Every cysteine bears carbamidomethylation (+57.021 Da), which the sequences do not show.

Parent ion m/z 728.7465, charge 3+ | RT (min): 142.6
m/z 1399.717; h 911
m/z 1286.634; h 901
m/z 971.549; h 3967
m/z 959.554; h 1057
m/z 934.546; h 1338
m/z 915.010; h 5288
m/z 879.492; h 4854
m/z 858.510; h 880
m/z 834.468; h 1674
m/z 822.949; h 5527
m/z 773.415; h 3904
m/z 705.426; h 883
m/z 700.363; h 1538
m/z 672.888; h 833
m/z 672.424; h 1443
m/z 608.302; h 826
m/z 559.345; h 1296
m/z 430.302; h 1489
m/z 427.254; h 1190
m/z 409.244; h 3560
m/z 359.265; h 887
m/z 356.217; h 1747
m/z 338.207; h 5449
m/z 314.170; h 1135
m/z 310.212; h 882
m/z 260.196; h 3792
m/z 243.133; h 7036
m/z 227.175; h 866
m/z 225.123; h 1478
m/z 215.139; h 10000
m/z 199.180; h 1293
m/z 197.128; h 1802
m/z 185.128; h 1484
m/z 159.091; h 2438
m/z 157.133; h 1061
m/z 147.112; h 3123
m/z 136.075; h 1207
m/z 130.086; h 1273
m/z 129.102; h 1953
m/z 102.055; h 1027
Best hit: ELLALVSDREVTWIEAVIK
Probability: 0.99
Theoretical neutral mass: 2183.2202 Da
Share of listed intensity explained: 86%
Cleavages seen: 13 of 18
Neutral mass: 2183.218 Da
Fragment assignments: a1+ (102.055) | y1-H2O+ (129.102) | y1-NH3+ (130.086) | y1+ (147.112) | internal LA-CO (157.133) | immonium W (159.091) | internal LA (185.128) | internal LL-CO (199.180) | a2+ (215.139) | b2-H2O+ (225.123) | internal LL (227.175) | b2+ (243.133) | y2+ (260.196) | internal IEA (314.170) | b3-H2O+ (338.207) | b3+ (356.217) | y3+ (359.265) | b4-H2O+ (409.244) | b4+ (427.254) | y4+ (430.302) | y5+ (559.345) | y6+ (672.424) | y13++ (773.415) | y14++ (822.949) | y7+ (858.510) | y15++ (879.492) | y16++ (915.010) | y8+ (959.554) | y17++ (971.549)

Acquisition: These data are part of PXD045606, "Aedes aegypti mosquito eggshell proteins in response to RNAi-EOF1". This one is from Aedes aegypti aegypti. Recorded for this sample: material: eggshell from mature ovarian follicles; extract: 6 M guanidine hydrochloride extraction, gel band; time: 4 days after blood meal. The enzyme used for digestion was trypsin. Measured on Q Exactive Plus.